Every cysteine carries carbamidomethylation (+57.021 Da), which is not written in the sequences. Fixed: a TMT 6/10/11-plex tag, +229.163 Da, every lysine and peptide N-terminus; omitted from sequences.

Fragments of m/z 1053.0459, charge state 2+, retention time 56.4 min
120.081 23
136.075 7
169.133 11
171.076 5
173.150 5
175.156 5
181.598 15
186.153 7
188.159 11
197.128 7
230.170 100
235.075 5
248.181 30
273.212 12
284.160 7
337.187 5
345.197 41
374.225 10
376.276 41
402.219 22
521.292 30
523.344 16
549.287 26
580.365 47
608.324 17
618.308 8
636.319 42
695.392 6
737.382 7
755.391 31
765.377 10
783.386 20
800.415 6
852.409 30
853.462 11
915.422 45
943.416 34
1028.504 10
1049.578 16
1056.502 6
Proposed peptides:
1. DGFSFCIPVSADGFK, very high
Modifications: only the fixed ones
Molecular formula: C91[13C]8H147N19[15N]2O27S
Calculated mass: 2104.0705 Da
Mass error: +3.2 ppm
Matched intensity: 81%
Cleavages seen: 12 of 14
Organism: Rattus norvegicus
Observed mass: 2104.077 Da
Matched peaks: 376.276 [y1] | 523.344 [y2] | 580.365 [y3] | 695.392 [y4] | 853.462 [y6] | 1049.578 [y8] | 345.197 [b1] | 402.219 [b2] | 549.287 [b3] | 636.319 [b4] | 783.386 [b5] | 943.416 [b6] | 1056.502 [b7] | 618.308 [b4-H2O] | 765.377 [b5-H2O] | 374.225 [a2] | 521.292 [a3] | 608.324 [a4] | 755.391 [a5] | 915.422 [a6] | 1028.504 [a7] | 169.133 [int(PV-CO)] | 197.128 [int(PV)] | 284.160 [int(PVS)] | 120.081 [F immonium] | 230.170 [intact tag]

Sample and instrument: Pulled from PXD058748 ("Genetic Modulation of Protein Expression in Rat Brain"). The sample under study is from Rattus norvegicus. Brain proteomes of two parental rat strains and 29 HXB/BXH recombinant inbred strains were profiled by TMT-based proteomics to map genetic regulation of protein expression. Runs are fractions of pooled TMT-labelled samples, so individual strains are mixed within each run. Sample details: material: whole brain. For digestion, trypsin was used. Instrument used: Orbitrap Fusion. Fragmentation used: HCD.